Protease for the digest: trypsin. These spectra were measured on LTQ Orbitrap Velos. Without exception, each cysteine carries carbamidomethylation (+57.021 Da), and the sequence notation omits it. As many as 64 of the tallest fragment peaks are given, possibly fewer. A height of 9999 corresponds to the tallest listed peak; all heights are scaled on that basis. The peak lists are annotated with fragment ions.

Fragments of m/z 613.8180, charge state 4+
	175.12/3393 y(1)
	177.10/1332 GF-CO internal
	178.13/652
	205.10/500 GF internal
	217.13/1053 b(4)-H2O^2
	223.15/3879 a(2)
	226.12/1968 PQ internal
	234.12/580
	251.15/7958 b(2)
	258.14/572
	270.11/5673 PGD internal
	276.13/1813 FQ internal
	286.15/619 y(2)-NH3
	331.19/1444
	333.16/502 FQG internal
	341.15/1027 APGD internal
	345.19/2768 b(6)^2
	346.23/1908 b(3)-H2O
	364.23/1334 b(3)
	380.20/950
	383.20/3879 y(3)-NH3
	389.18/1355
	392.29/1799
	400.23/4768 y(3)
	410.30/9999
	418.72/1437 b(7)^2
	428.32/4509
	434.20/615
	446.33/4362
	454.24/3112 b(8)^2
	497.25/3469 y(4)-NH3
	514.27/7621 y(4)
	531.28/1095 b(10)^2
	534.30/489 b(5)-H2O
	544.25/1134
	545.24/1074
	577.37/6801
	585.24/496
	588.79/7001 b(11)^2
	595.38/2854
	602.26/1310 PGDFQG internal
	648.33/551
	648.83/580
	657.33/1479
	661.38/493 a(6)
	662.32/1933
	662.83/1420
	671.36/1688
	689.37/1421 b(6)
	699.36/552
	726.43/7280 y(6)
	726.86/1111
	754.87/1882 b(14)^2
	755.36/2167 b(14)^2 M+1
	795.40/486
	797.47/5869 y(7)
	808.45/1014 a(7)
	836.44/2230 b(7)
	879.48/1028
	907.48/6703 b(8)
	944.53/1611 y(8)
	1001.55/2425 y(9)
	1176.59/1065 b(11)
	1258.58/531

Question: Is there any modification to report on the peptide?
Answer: No modification to report.

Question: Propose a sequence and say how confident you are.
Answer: HLISTHFAPGDFQGFALVNPQR (confidence 0.99)